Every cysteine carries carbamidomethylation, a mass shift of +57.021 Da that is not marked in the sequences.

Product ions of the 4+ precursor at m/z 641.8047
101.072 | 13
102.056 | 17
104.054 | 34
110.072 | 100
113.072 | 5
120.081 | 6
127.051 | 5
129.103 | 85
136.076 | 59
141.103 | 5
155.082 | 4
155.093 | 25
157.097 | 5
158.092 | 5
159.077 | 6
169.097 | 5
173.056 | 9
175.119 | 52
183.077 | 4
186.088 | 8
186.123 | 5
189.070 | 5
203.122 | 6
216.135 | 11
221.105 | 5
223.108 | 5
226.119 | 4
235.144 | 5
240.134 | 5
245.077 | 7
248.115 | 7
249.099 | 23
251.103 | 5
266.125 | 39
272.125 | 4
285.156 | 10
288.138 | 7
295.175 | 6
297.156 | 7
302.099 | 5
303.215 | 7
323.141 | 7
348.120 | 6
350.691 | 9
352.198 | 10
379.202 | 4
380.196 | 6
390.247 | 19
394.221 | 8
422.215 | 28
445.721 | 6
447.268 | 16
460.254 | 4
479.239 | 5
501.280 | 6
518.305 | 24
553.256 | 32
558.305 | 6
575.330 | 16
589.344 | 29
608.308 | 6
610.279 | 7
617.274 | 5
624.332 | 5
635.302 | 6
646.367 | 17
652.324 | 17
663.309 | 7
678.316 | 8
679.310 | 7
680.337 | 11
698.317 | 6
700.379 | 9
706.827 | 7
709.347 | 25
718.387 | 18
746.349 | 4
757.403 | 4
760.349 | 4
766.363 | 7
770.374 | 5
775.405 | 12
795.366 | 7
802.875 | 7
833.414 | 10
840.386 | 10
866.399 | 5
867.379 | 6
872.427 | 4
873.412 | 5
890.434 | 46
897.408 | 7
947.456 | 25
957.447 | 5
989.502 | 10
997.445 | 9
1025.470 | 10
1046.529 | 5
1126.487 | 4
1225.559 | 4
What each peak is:
447.268	y(4)
575.330	y(5)
646.367	y(6)
775.405	y(7)
890.434	y(8)
445.721	y(8)++
947.456	y(9)
1046.529	y(10)
770.374	y(14)++
266.125	b(2)
422.215	b(4)
553.256	b(5)
652.324	b(6)
709.347	b(7)
840.386	b(8)
897.408	b(9)
1025.470	b(10)
678.316	b(13)++
558.305	y(5)-NH3
757.403	y(7)-H2O
379.202	y(7)-H2O++
872.427	y(8)-H2O
873.412	y(8)-NH3
248.115	b(2)-H2O
249.099	b(2)-NH3
635.302	b(6)-NH3
394.221	a(4)
624.332	a(6)
129.103	internal-GV-CO
157.097	internal-GV
158.092	internal-QG-CO
173.056	internal-GD
186.088	internal-QG
189.070	internal-GM
216.135	internal-SK
223.108	internal-SY-CO
245.077	internal-DE
251.103	internal-SY
272.125	internal-VGD
285.156	internal-QGV
288.138	internal-GVM
302.099	internal-GDE
101.072	Imm-Q
102.056	Imm-E
104.054	Imm-M
110.072	Imm-H
136.076	Imm-Y
Assignment: HQGVMVGMGQKDSYVGDEAQSKRG
Certainty: 99%
Modifications: none; Elemental formula: C105H170N34O37S2; Intensity explained: 63%; Bonds covered: 16 of 23; Observed mass: 2563.190 Da

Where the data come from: Sample source (organism): Homo sapiens. The fragmentation method was HCD.